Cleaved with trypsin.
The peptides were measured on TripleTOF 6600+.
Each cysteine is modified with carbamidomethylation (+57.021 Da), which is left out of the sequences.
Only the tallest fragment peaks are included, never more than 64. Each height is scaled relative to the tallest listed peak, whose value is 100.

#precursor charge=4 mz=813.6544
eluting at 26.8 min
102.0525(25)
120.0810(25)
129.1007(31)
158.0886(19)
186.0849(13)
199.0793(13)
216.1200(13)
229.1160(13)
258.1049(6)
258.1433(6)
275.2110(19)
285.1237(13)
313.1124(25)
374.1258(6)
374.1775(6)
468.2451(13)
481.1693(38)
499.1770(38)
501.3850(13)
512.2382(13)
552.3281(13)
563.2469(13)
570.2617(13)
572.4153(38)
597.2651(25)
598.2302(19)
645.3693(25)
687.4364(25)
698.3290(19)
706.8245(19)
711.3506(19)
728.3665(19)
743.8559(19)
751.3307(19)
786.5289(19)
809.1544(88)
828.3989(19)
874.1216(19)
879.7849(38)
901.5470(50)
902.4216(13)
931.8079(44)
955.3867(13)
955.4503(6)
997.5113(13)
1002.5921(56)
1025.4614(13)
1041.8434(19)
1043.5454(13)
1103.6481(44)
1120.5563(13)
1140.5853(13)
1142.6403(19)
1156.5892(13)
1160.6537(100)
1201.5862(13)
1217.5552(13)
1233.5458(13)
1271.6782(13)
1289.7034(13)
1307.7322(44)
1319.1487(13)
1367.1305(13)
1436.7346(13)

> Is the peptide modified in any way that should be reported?
No reportable modification.

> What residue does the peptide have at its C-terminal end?
K, lysine.

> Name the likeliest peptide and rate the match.
QGGSEGVLDEASKNELSNEFGTTDVDAIIKK
How sure: 0.99
Not ruled out: n/a

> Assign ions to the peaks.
[(275.21, "y2 +KK"), (501.39, "y4 +II"), (572.42, "y5 +A"), (687.44, "y6 +D"), (901.55, "y8 +DV"), (1002.59, "y9 +T"), (1103.65, "y10 +T"), (552.33, "y10^2"), (1160.65, "y11 +G"), (1307.73, "y12 +F"), (1436.73, "y13 +E"), (997.51, "y18^2"), (1140.59, "y21^2 +ASK"), (1319.15, "y24^2 +LDE"), (879.78, "y24^3"), (931.81, "y26^3 +GV"), (1041.84, "y30^3"), (186.08, "b2 +QG"), (728.37, "b8"), (751.33, "b15^2"), (1233.55, "b24^2"), (1142.64, "y11-H2O"), (1289.70, "y12-H2O"), (645.37, "y12-H2O^2"), (313.11, "b4-NH3"), (499.18, "b6-NH3"), (597.27, "b7-H2O"), (955.39, "b10-NH3"), (1025.46, "b11-H2O"), (1367.13, "b27-H2O^2"), (809.15, "parent-H2O^4"), (120.08, "imm. F")]